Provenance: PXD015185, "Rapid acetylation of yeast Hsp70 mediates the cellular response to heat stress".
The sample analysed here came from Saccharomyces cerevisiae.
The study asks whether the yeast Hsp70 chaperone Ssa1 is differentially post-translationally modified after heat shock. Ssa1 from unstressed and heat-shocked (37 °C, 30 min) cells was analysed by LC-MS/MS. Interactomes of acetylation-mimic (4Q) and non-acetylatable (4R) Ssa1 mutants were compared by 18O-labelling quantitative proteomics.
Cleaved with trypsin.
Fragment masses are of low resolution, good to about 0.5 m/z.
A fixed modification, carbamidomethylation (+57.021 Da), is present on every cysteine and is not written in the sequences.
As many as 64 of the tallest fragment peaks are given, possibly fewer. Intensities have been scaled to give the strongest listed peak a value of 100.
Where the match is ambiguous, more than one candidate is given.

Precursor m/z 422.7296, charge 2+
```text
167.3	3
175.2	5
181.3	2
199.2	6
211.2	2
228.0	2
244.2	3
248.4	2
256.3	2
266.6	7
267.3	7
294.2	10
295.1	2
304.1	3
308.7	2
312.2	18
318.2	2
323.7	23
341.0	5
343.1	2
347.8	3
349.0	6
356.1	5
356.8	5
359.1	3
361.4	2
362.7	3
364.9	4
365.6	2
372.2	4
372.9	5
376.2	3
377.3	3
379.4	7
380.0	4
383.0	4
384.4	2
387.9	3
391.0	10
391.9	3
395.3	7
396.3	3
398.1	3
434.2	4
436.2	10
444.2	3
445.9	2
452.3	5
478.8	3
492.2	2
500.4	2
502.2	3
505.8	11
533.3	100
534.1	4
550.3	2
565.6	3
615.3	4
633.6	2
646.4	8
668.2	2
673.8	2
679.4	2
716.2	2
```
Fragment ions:
y1 175.2
y4 436.2
y5 533.3
y6 646.4
y6^2+ 323.7
b2 199.2
b3 312.2
y2-H2O 244.2
b3-H2O 294.2
y5 13C 534.1
ID: TPLPSSSR
Confidence: 99%
Chemical formula: C35H61N11O13
Explained intensity: 49%
Cleavages seen: 4 of 7
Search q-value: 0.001
Order not fixed by the main ion series: T1-P2